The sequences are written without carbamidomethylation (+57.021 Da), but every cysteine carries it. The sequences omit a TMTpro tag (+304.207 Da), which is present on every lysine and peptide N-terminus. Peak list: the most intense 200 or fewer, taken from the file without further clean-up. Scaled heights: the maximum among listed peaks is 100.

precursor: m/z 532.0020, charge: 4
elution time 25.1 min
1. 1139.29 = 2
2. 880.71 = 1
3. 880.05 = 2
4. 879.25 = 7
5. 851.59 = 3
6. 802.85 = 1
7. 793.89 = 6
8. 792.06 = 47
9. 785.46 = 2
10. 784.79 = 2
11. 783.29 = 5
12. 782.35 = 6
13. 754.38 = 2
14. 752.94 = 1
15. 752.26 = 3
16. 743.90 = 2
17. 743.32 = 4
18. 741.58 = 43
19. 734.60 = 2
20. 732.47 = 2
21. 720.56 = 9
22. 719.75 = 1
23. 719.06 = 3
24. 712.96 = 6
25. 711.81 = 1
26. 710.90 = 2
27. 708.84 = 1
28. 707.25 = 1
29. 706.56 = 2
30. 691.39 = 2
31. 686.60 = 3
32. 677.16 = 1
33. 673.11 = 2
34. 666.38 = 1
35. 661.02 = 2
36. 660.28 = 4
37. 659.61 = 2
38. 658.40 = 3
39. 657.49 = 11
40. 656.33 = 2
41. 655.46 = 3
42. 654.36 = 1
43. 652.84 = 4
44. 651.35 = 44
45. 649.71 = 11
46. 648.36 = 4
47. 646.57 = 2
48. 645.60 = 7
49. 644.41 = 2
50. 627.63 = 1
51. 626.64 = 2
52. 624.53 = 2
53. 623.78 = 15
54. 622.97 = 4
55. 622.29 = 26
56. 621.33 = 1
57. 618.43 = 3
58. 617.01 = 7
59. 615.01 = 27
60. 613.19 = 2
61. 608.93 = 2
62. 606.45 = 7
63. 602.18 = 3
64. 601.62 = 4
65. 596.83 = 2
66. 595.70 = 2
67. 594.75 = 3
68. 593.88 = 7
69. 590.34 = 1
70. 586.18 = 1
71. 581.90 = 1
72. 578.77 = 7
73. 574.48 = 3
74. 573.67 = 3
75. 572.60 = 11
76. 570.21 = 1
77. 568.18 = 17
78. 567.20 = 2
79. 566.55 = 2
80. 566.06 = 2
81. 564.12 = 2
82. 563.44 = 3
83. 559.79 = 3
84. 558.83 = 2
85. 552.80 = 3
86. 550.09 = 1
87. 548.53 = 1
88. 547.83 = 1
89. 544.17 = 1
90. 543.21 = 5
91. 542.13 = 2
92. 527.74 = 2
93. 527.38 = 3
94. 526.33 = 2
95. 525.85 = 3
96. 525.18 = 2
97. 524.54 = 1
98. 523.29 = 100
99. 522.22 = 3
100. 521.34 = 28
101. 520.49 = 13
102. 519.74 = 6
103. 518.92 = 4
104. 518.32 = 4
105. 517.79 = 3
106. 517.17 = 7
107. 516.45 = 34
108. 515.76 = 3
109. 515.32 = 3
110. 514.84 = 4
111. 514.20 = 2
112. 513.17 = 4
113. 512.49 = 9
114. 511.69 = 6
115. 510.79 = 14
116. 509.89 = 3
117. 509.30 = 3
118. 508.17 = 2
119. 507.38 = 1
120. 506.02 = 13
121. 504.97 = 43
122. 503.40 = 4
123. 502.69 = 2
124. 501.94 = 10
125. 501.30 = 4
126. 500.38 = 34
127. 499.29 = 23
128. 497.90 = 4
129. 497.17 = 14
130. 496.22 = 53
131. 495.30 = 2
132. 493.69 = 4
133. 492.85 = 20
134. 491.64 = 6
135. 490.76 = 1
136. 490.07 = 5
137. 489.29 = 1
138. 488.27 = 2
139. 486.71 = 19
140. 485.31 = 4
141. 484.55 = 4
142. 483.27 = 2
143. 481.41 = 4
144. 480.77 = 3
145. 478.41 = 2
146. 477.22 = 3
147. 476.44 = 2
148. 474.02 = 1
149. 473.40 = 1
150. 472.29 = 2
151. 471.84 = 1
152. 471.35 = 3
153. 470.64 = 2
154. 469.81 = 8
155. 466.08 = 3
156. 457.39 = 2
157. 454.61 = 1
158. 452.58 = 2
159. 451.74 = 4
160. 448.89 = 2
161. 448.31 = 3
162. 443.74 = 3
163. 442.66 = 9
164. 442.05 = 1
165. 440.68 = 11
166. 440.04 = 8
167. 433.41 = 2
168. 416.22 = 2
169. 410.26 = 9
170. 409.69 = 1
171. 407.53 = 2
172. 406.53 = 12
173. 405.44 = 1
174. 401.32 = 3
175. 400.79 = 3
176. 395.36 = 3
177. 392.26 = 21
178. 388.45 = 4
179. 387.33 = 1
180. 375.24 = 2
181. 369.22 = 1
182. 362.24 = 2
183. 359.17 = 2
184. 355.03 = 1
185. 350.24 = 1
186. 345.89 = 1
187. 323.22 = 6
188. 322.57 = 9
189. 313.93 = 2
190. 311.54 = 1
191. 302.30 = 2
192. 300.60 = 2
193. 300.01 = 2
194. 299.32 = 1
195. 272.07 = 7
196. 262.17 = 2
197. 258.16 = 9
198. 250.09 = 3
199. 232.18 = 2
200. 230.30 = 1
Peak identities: 792.06 [y13^2], 651.35 [b14^3], 741.58 [y12^2], 521.34 [y4], 615.01 [b8-H2O^2], 622.29 [y5], 392.26 [y3], 623.78 [b8^2], 406.53 [b1], 782.35 [y6], 522.22 [y4 isotope], 232.18 [y2], 407.53 [b1 isotope]
Best candidate: THTGERPYPCTECGR
Estimated confidence: very strong
Modified residues: only the fixed ones
Formula: C81[13C]7H138N26[15N]2O29S2
Mass error: -0.6 ppm
Share of listed intensity explained: 23%
Bonds covered: 10 of 14
From protein: Zinc finger protein 771 (Znf771, Q8BJ90)
Protein positions: 252-266
Precursor neutral mass: 2123.979 Da
Residues whose order the peaks leave open: G4-Y8

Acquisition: Sample from Mus musculus. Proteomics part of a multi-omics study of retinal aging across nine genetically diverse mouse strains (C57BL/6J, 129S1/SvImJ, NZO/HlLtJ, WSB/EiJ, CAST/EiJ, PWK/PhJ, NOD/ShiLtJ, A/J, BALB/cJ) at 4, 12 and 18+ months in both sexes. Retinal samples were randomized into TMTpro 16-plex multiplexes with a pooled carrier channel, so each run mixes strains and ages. Protease used: trypsin. Recorded with CID fragmentation (instrument: Orbitrap Eclipse). Fragment m/z values are accurate only to about 0.5.